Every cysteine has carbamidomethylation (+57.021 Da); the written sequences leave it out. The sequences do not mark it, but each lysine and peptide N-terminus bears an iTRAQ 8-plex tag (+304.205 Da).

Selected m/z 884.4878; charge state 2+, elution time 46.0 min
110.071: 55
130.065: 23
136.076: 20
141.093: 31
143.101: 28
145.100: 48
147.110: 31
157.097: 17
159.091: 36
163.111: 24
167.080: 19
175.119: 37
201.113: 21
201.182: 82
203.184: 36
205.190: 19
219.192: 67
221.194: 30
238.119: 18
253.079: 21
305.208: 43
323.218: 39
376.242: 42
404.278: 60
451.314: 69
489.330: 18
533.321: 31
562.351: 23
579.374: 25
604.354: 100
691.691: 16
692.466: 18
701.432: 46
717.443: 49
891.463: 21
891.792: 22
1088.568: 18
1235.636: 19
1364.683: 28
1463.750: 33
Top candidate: VEFSGAGDSILGVGR [90%]
PTMs: only the fixed ones | Elemental formula: C70[13C]7H126N21[15N]O25 | Theoretical neutral mass: 1766.9470 Da | Mass error: +8.0 ppm | Backbone bonds with an ion: 5 of 14 | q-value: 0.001 | Species: Penaeus vannamei | Measured neutral mass: 1766.961 Da
Explained peaks: {"175.12": "y1", "404.28": "b1", "533.32": "b2", "701.43": "y7", "1088.57": "y12", "1235.64": "y13", "1364.68": "y14"}

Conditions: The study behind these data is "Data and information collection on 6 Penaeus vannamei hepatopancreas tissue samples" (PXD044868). The biological source of the sample is Penaeus vannamei. Sample details: material: hepatopancreas; treatment: white spot syndrome virus infection; time: 12 h post infection. The protease here was trypsin. Which instrument? Q Exactive HF.